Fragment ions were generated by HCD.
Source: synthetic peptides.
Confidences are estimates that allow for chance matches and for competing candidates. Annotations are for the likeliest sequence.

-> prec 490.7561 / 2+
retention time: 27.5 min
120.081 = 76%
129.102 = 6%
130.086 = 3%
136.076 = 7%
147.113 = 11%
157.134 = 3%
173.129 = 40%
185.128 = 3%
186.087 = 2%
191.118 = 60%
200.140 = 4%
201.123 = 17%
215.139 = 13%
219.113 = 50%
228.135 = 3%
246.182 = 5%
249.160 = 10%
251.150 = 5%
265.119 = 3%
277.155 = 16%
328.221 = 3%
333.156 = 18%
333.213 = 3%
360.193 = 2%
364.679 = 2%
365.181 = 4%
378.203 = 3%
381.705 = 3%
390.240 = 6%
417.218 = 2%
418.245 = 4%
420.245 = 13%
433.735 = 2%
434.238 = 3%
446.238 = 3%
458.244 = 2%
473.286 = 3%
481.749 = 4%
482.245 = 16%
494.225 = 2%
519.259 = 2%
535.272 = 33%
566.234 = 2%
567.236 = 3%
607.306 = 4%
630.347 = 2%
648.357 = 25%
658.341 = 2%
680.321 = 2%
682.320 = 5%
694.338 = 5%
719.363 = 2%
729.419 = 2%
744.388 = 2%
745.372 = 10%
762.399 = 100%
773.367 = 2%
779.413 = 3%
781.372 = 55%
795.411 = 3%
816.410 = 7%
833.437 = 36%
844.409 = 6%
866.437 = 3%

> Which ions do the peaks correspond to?
147.113 = y1; 246.182 = y2; 333.213 = y3; 420.245 = y4; 535.272 = y5; 648.357 = y6; 762.399 = y7; 381.705 = y7(2+); 833.437 = y8; 417.218 = y8(2+); 219.113 = b2; 333.156 = b3; 446.238 = b4; 129.102 = y1-H2O; 130.086 = y1-NH3; 630.347 = y6-H2O; 744.388 = y7-H2O; 745.372 = y7-NH3; 816.410 = y8-NH3; 191.118 = a2; 418.245 = a4; 481.749 = p-H2O(2+); 482.245 = p-NH3(2+); 186.087 = int(AN); 200.140 = int(NL-CO); 228.135 = int(NL); 120.081 = imm F

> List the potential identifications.
FANLDSSVK
Chance of being right: 0.99